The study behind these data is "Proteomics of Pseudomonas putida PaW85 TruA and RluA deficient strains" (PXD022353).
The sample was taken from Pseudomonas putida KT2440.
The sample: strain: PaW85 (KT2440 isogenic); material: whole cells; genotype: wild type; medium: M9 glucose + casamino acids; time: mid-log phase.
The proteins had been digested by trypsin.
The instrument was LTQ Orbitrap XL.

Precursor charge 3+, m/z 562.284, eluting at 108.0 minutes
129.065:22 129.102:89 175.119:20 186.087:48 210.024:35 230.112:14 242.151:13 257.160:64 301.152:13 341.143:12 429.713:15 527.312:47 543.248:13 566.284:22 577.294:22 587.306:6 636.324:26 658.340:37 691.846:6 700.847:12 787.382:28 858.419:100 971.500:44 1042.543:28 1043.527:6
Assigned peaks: 175.119 is y1+ | 587.306 is y4+ | 658.340 is y5+ | 787.382 is y6+ | 858.419 is y7+ | 429.713 is y7++ | 971.500 is y8+ | 1042.543 is y9+ | 636.324 is y11++ | 700.847 is y12++ | 129.065 is b2+ | 186.087 is b3+ | 577.294 is y10-NH3++ | 230.112 is internal TQ | 301.152 is internal TQA
Suggested sequence: AGGVETQAIAEAHFQR
P(correct): 0.99
Chemical formula: C72H113N23O24
Cleavages seen: 11 of 15
Source protein: Glycosyl transferase (PP_1786, Q88LZ0)
Protein positions: 119-134